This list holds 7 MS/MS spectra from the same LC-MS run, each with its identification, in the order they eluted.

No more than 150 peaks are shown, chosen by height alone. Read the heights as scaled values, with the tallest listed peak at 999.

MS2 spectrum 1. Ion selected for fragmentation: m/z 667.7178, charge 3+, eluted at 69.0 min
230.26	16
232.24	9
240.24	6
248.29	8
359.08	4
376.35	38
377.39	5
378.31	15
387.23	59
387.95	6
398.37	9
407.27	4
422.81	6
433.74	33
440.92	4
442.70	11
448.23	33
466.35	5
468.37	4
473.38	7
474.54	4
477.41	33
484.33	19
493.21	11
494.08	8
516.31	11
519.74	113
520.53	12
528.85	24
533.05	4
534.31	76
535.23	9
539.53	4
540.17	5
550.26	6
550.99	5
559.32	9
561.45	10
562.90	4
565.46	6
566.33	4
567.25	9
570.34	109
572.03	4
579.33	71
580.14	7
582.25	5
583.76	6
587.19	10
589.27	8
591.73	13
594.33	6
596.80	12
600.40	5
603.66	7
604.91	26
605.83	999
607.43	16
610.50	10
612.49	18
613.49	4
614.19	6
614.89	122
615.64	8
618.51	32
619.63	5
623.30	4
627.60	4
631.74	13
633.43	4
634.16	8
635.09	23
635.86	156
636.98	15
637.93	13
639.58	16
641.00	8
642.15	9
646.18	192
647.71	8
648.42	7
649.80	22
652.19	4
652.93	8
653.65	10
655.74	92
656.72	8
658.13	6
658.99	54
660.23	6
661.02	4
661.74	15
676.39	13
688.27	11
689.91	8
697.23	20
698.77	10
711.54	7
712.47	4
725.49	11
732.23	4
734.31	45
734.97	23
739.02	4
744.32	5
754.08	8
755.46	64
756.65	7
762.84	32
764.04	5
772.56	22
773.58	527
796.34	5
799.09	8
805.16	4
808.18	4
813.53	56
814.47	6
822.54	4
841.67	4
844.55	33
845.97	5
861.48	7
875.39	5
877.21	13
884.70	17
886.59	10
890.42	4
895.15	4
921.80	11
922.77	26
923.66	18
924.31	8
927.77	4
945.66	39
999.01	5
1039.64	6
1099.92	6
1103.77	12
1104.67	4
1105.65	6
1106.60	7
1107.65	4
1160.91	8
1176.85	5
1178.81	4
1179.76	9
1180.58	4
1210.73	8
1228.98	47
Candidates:
#1 [+229.1629]-AAPATATATATAPAAGTK[+229.1629]: 99%
Calculated monoisotopic mass: 2000.1308 Da | Precursor mass error: +0.4 ppm | Share of listed intensity explained: 58% | Backbone bonds with an ion: 7 of 17 | Protein: Rna binding protein (PAPYR_7728, A0ABQ8UCA4) | Peptide ends: one end was not made by the enzyme
Peak labels: 605.83 [b12-H2O++]; 773.58 [y6+]; 614.89 [b12++]; 519.74 [b10-H2O++]; 570.34 [b11-H2O++]; 534.31 [y3+]; 579.33 [b11++]; 755.46 [y6-H2O+]; 387.23 [y6++]; 813.53 [b7+]; 945.66 [y8+]; 376.35 [y1+]; 477.41 [y2+]; 844.55 [y7+]; 528.85 [b10++]; 535.23 [y3+ isotope]; 756.65 [y6-H2O+ isotope]; 814.47 [b7+ isotope]; 377.39 [y1+ isotope]

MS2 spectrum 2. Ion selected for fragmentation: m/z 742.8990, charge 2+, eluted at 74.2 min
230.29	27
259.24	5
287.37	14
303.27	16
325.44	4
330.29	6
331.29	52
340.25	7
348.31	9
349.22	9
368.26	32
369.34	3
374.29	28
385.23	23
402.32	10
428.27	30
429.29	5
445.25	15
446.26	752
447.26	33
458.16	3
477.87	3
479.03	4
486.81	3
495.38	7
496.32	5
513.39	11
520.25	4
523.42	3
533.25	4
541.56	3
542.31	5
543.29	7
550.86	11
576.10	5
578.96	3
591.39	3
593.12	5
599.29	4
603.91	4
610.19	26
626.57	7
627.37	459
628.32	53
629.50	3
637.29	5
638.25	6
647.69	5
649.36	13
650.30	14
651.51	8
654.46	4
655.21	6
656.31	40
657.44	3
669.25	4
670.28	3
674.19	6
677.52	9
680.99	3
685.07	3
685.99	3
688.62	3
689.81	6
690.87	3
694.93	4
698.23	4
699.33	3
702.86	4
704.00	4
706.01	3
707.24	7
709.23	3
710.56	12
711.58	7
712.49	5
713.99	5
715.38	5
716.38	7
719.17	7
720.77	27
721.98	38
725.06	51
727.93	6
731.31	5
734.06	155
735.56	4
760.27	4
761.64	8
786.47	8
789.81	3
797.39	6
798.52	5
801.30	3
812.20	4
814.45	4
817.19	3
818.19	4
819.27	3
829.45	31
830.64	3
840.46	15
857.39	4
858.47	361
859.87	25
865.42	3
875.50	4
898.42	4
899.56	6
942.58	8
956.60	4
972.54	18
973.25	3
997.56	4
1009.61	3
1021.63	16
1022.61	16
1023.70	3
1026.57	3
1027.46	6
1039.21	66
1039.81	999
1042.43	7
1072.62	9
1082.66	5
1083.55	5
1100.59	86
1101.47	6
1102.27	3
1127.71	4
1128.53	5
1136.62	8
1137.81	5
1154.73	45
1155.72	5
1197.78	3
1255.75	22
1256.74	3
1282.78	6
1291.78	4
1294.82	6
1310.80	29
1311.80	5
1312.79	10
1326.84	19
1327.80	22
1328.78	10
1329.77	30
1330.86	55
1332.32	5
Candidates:
#1 [+229.1629]-TDPLSDNQPIR: 99%
Calculated monoisotopic mass: 1483.7834 Da | Precursor mass error: +0.1 ppm | Share of listed intensity explained: 73% | Backbone bonds with an ion: 6 of 10 | Protein: Small ribosomal subunit protein uS2 (PAPYR_6278, A0ABQ8UFG5) | Peptide ends: one end was not made by the enzyme
Peak labels: 1039.81 [y9+]; 446.26 [b2+]; 627.37 [y5+]; 858.47 [b6+]; 734.06 [prec-H2O++]; 1100.59 [b8+]; 331.29 [b1+]; 1154.73 [y10+]; 656.31 [b4+]; 447.26 [b2+ isotope]; 368.26 [y3-NH3+]; 829.45 [y7+]; 428.27 [b2-H2O+]; 1310.80 [b10+]; 385.23 [y3+]; 1101.47 [b8+ isotope]; 1311.80 [b10+ isotope]; 1155.72 [y10+ isotope]; 429.29 [b2-H2O+ isotope]; 830.64 [y7+ isotope]; 369.34 [y3-NH3+ isotope]; 657.44 [b4+ isotope]

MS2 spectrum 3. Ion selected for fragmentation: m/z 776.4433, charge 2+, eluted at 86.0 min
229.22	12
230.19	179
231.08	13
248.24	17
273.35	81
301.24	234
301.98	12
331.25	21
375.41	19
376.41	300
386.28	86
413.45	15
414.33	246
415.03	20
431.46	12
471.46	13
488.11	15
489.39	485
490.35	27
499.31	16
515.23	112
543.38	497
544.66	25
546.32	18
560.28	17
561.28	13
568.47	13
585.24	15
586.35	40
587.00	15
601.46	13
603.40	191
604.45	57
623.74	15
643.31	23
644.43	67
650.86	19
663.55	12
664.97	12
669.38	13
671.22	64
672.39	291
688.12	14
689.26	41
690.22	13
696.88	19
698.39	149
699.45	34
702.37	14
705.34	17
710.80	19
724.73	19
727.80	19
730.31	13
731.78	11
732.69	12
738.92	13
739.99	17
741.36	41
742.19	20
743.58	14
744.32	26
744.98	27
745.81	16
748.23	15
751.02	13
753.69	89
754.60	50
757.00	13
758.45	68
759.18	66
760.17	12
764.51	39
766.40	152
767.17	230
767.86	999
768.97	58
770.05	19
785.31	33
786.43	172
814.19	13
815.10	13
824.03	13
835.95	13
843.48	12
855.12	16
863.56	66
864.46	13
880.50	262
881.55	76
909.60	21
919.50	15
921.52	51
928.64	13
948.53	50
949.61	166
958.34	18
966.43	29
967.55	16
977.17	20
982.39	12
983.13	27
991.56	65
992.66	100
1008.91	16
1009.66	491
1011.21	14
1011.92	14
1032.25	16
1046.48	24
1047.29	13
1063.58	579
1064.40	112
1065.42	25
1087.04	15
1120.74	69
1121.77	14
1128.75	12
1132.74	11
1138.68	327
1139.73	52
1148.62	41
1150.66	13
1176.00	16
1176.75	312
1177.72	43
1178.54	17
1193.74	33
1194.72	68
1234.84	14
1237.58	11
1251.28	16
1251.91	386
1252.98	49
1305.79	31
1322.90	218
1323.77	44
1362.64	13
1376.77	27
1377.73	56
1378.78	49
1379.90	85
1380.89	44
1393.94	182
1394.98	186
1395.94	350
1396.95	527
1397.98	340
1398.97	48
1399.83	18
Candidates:
#1 [+229.1629]-ALEQ[+0.9840]NYNLK[+229.1629]: 90%
#2 [+229.1629]-ALEQN[+0.9840]YNLK[+229.1629]: 5%
Calculated monoisotopic mass: 1550.8710 Da | Precursor mass error: +0.7 ppm | Share of listed intensity explained: 61% | Backbone bonds with an ion: 8 of 8 | Protein: ERBB-3 BINDING PROTEIN 1 (PAPYR_8289, A0ABQ8UAZ9)
Peak labels (top candidate): 767.86 [prec-H2O++]; 1063.58 [b7+]; 543.38 [b3+]; 1009.66 [y6+]; 489.39 [y2+]; 1251.91 [y8+]; 1138.68 [y7+]; 1176.75 [b8+]; 376.41 [y1+]; 672.39 [b4+]; 880.50 [y5+]; 414.33 [b2+]; 301.24 [b1+]; 603.40 [y3+]; 786.43 [b5+]; 949.61 [b6+]; 766.40 [y4+]; 1064.40 [b7+ isotope]; 515.23 [a3+]; 992.66 [y6-NH3+]; 386.28 [a2+]; 273.35 [a1+]; 881.55 [y5+ isotope]; 758.45 [a5+]; 644.43 [a4+]; 863.56 [y5-NH3+]; 991.56 [y6-H2O+]; 604.45 [y3+ isotope]; 1139.73 [y7+ isotope]; 921.52 [a6+]; 1252.98 [y8+ isotope]; 1177.72 [b8+ isotope]; 1148.62 [a8+]; 586.35 [y3-NH3+]; 490.35 [y2+ isotope]; 1046.48 [b7-NH3+]; 1047.29 [b7-NH3+ isotope]; 864.46 [y5-NH3+ isotope]

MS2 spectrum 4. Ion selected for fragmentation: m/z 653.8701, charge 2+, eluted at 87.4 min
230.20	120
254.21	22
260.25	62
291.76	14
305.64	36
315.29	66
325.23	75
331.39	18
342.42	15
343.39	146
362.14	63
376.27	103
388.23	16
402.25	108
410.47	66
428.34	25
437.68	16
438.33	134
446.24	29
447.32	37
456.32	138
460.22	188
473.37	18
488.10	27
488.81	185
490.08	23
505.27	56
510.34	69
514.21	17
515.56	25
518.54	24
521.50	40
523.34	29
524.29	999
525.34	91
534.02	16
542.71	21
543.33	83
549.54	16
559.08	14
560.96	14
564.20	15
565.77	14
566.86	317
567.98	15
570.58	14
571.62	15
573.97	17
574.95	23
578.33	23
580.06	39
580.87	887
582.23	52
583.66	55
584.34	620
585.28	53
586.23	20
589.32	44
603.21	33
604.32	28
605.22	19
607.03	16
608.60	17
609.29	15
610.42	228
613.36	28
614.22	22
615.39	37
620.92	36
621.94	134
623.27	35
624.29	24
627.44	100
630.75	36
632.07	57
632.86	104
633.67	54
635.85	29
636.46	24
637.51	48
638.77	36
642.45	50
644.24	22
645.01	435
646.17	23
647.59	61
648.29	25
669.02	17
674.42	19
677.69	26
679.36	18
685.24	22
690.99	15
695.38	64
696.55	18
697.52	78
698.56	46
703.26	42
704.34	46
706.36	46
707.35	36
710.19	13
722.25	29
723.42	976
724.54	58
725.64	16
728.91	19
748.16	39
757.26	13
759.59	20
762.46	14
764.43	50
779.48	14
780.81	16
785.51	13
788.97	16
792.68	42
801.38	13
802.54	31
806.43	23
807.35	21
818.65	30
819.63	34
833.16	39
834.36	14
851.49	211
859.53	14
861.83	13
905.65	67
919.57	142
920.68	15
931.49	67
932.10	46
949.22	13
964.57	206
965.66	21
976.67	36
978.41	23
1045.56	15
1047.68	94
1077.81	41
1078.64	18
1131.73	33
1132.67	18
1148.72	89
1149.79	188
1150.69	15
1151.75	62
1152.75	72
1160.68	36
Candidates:
#1 [+229.1629]-GDAHLPVGALQ: 99%
Calculated monoisotopic mass: 1305.7244 Da | Precursor mass error: +1.0 ppm | Share of listed intensity explained: 49% | Backbone bonds with an ion: 7 of 10 | Protein: Bifunctional protein FolD (PAPYR_7243, A0ABQ8UHG2) | Peptide ends: one end was not made by the enzyme
Peak labels: 524.29 [b9++]; 723.42 [b5+]; 580.87 [b10++]; 584.34 [y6+]; 645.01 [prec-H2O++]; 610.42 [b4+]; 460.22 [b7++]; 488.81 [b8++]; 919.57 [b7+]; 402.25 [b2+]; 1047.68 [b9+]; 697.52 [y7+]; 905.65 [y9+]; 260.25 [y2+]; 724.54 [b5+ isotope]; 585.28 [y6+ isotope]; 698.56 [y7+ isotope]; 976.67 [b8+]; 1160.68 [b10+]; 802.54 [b6-H2O+]; 920.68 [b7+ isotope]

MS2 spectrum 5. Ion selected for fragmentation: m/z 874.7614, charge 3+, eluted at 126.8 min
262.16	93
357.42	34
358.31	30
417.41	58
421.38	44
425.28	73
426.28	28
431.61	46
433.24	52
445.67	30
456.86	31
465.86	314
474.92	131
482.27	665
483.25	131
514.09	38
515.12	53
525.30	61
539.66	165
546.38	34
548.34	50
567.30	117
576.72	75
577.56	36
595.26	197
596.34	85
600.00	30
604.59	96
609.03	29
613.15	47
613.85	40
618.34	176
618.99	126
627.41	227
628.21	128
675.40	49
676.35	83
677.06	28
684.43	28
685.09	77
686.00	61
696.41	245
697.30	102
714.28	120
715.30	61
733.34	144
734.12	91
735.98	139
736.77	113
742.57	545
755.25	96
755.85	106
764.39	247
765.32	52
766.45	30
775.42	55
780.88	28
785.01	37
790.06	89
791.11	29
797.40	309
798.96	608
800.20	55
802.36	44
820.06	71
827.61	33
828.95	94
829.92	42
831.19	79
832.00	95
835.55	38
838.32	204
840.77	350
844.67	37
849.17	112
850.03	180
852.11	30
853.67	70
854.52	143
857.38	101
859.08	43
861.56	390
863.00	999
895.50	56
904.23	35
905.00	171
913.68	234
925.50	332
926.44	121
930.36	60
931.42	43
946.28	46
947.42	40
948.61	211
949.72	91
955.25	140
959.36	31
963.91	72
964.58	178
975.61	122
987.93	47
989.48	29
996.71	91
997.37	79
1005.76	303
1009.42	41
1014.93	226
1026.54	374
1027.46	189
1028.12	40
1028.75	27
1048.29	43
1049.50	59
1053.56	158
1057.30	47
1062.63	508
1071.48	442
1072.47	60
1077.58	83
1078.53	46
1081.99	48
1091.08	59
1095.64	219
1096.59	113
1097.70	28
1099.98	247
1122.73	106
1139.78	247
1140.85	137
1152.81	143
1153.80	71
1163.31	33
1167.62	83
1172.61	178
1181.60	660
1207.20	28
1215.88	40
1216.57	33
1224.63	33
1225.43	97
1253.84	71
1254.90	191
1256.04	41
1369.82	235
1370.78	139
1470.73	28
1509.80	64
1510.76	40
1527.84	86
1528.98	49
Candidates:
#1 [+229.1629]-HAEFFSFGTN[+0.9840]DLTQTTLGYSR: 98%
Calculated monoisotopic mass: 2621.2601 Da | Precursor mass error: +0.9 ppm | Share of listed intensity explained: 45% | Backbone bonds with an ion: 16 of 20 | Protein: Pyruvate, phosphate dikinase (PPDK, A0SNX6)
Peak labels: 482.27 [y4+]; 798.96 [b12++]; 742.57 [b11++]; 1071.48 [b17++]; 861.56 [b5+]; 1026.54 [y9+]; 925.50 [y8+]; 797.40 [y7+]; 1005.76 [b16-H2O++]; 1139.78 [y10+]; 764.39 [y14++]; 696.41 [y6+]; 1369.82 [y12+]; 913.68 [b14++]; 627.41 [b9++]; 1095.64 [b7+]; 948.61 [b6+]; 595.26 [y5+]; 1027.46 [y9+ isotope]; 955.25 [y17++ or b15-H2O++]; 735.98 [y13++]; 1370.78 [y12+ isotope]; 1140.85 [y10+ isotope]; 483.25 [y4+ isotope]; 474.92 [b6++]; 926.44 [y8+ isotope]; 567.30 [b3+]; 1096.59 [b7+ isotope]; 697.30 [y6+ isotope]; 262.16 [y2+]; 949.72 [b6+ isotope]; 790.06 [b12-H2O++]; 1527.84 [y14+]; 596.34 [y5+ isotope]; 1077.58 [b7-H2O+]; 425.28 [y3+]; 1509.80 [y14-H2O+]; 1528.98 [y14+ isotope]; 1078.53 [b7-H2O+ isotope]; 1224.63 [b20++]; 426.28 [y3+ isotope]; 1470.73 [y13+]; 1028.75 [y18++]

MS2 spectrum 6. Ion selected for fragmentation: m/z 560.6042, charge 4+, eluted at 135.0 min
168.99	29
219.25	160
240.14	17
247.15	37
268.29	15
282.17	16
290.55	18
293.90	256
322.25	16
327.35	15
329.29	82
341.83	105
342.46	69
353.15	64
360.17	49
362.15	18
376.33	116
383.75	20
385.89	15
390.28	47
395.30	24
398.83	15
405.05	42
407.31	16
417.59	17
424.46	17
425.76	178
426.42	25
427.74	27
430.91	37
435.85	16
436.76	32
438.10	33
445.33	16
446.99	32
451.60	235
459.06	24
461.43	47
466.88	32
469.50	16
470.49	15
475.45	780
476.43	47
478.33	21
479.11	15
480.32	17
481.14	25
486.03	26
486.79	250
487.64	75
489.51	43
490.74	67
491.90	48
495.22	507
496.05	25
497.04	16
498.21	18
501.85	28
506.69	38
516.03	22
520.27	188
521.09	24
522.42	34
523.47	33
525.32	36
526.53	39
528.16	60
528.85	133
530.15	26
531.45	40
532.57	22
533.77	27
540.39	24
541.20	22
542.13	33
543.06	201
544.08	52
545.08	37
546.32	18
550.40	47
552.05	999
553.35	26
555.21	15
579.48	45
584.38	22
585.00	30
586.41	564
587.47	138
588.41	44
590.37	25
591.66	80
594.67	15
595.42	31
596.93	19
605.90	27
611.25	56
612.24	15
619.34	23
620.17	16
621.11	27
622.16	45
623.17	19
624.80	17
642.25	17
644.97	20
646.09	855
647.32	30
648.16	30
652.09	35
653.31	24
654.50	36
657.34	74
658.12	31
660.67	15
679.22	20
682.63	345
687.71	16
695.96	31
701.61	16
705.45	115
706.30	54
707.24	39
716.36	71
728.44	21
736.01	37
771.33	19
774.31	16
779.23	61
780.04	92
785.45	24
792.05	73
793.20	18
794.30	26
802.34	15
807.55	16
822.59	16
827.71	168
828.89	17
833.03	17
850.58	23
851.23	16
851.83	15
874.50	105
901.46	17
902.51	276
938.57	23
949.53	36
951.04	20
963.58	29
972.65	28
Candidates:
#1 [+229.1629]-AAPAAAPAVPAALPALAPIK[+229.1629]: 99%
Calculated monoisotopic mass: 2238.3870 Da | Precursor mass error: +0.3 ppm | Share of listed intensity explained: 35% | Backbone bonds with an ion: 9 of 19 | Protein: Lupus La protein (PAPYR_6910, A0ABQ8UE43) | Peptide ends: one end was not made by the enzyme
Peak labels: 646.09 [y11++]; 475.45 [b9++]; 586.41 [y3+]; 682.63 [b6+]; 293.90 [y3++]; 425.76 [b8++]; 827.71 [b17++]; 587.47 [y3+ isotope]; 376.33 [y1+]; 341.83 [b6++]; 329.29 [y4++]; 489.51 [y2+]; 949.53 [b9+]; 540.39 [b4+]; 938.57 [y7+]

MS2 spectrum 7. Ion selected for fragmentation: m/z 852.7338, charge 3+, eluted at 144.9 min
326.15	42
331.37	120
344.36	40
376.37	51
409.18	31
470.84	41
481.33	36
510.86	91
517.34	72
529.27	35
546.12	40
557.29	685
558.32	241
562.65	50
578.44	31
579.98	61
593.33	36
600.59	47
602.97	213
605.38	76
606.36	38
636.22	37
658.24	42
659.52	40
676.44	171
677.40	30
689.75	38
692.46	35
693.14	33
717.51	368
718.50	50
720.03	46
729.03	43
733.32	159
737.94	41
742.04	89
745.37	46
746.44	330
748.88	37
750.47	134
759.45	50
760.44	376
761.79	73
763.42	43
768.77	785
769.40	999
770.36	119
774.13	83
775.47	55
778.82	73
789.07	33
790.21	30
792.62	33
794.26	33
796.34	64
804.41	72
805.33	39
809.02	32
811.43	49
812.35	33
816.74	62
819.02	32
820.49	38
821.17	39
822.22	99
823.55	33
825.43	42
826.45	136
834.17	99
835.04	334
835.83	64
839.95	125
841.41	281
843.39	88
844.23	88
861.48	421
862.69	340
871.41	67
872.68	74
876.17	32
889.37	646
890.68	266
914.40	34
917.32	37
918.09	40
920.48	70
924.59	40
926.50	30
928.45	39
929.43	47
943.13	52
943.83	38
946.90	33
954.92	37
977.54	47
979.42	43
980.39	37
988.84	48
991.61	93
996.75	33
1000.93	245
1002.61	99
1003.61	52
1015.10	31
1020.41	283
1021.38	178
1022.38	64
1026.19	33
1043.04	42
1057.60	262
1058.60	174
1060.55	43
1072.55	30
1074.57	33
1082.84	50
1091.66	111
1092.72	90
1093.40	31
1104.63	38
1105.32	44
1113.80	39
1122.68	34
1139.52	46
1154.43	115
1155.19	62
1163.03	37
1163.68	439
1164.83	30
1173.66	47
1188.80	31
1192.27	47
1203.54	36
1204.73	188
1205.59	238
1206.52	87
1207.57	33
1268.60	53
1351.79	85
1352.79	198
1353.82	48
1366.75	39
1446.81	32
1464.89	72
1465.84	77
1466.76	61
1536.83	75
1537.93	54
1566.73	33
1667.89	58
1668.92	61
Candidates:
#1 [+229.1629]-TADGWTPVFFNAMN[+0.9840]GC[+57.0215]PEVGR: 90%
Calculated monoisotopic mass: 2555.1776 Da | Precursor mass error: +0.8 ppm | Share of listed intensity explained: 48% | Backbone bonds with an ion: 11 of 20 | Protein: B30.2/SPRY domain-containing protein (PAPYR_9781, A0ABQ8UBA0)
Peak labels: 768.77 [b12++]; 557.29 [y5+]; 889.37 [y8+]; 861.48 [b6+]; 760.44 [b5+]; 717.51 [y6+]; 1020.41 [y9+]; 1057.60 [b8+]; 1000.93 [b16++]; 558.32 [y5+ isotope]; 1205.59 [y11+]; 602.97 [b9++ or y11++]; 1352.79 [y12+]; 1204.73 [b9+]; 1021.38 [y9+ isotope]; 1058.60 [b8+ isotope]; 676.44 [b10++]; 733.32 [b11++]; 750.47 [y13++]; 331.37 [y3+ or b1+]; 1091.66 [y10+]; 1002.61 [y9-H2O+]; 991.61 [b16-H2O++]; 510.86 [y9++]; 1092.72 [y10+ isotope]; 843.39 [b6-H2O+]; 1206.52 [y11+ isotope]; 1351.79 [b10+]; 1465.84 [b11+]; 1536.83 [b12+]; 517.34 [b3+]; 1466.76 [b11+ isotope]; 1668.92 [b13+ isotope]; 1667.89 [b13+]; 1537.93 [b12+ isotope]; 1003.61 [y9-H2O+ isotope]; 718.50 [y6+ isotope]; 1353.82 [y12+ isotope]

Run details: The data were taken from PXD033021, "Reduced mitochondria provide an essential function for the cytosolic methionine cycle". The sample is from Paratrimastix pyriformis. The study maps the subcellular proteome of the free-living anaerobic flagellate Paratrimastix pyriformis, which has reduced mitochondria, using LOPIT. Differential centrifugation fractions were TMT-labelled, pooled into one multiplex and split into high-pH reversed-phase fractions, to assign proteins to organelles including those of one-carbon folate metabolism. Sample conditions: material: cells; tmt channels: differential centrifugation subcellular fractions (LOPIT). Proteins were proteolysed with trypsin. Acquisition details: instrument Orbitrap Fusion, fragmentation CID. Fragment masses are of low resolution, good to about 0.5 m/z.